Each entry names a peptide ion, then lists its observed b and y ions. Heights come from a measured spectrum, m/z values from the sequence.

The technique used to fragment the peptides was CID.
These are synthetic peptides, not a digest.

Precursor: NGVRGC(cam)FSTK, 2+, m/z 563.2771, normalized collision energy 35
242.635:11 = b5++
248.160:26 = y2+
271.140:11 = b3+
321.649:5 = y5++
335.193:21 = y3+
427.241:42 = b4+
428.211:53 = y7++
439.701:16 = b8++
477.745:32 = y8++
482.261:32 = y4+
484.263:16 = b5+
490.224:21 = b9++
506.256:74 = y9++
642.292:11 = y5+
644.293:26 = b6+
699.313:32 = y6+
791.362:79 = b7+
855.414:16 = y7+
878.394:79 = b8+
979.441:100 = b9+

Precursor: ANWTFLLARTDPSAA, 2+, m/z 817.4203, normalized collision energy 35
345.177:49 = y4+
372.167:2 = b3+
460.204:10 = y5+
473.214:5 = b4+
561.251:13 = y6+
587.822:1 = b10++
620.283:5 = b5+
631.841:2 = y12++
645.336:7 = b11++
693.862:12 = b12++
717.353:56 = y7+
724.880:8 = y13++
733.367:13 = b6+
737.378:26 = b13++
772.896:100 = b14++
781.902:6 = y14++
788.390:53 = y8+
846.451:16 = b7+
901.474:40 = y9+
917.488:17 = b8+
1014.558:24 = y10+
1073.589:37 = b9+
1161.626:13 = y11+
1174.637:24 = b10+
1262.674:7 = y12+
1289.664:95 = b11+

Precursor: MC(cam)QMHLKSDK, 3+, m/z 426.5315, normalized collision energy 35
147.113:3 = y1+
175.090:1 = y3++
292.078:7 = b2+
295.679:3 = y5++
344.622:4 = b5++
349.172:6 = y3+
364.208:4 = y6++
401.164:4 = b6++
420.137:40 = b3+
465.211:1 = b7++
477.267:3 = y4+
493.758:23 = y8++
508.727:2 = b8++
551.177:1 = b4+
566.241:25 = b9++
573.773:100 = y9++
590.351:4 = y5+
688.236:2 = b5+
727.410:1 = y6+

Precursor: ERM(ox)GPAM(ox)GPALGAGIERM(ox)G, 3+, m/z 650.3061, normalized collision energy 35
223.075:2 = y2+
375.184:2 = y7++
379.176:7 = y3+
403.695:7 = y8++
431.681:4 = b8++
433.186:2 = b3+
460.237:7 = y9++
490.208:2 = b4+
508.218:39 = y4+
515.726:20 = b10++
544.282:13 = y11++
572.268:67 = b11++
572.793:76 = y12++
587.261:13 = b5+
600.779:26 = b12++
621.302:15 = y5+
636.297:33 = b13++
658.298:2 = b6+
664.808:17 = b14++
678.324:54 = y6+
721.350:31 = b15++
730.355:2 = y15++
749.361:20 = y7+
758.866:2 = y16++
785.871:15 = b16++
805.333:7 = b7+
806.383:100 = y8+
832.384:7 = y17++
862.355:6 = b8+
863.922:28 = b17++
919.467:15 = y9+
1030.444:4 = b10+
1087.556:2 = y11+
1143.529:2 = b11+
1144.578:4 = y12+

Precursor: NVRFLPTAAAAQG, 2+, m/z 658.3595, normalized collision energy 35
204.098:5 = y2+
275.135:6 = y3+
346.172:5 = y4+
370.220:2 = b3+
417.209:4 = y5+
450.259:2 = b8++
485.777:18 = b9++
488.246:4 = y6+
517.288:3 = b4+
521.296:89 = b10++
551.804:2 = y11++
556.814:100 = b11++
589.294:1 = y7+
601.338:2 = y12++
620.844:65 = b12++
630.372:46 = b5+
686.347:30 = y8+
727.425:1 = b6+
799.431:2 = y9+
828.473:5 = b7+
899.510:13 = b8+
946.499:1 = y10+
970.547:27 = b9+
1041.584:23 = b10+
1102.600:1 = y11+
1112.621:35 = b11+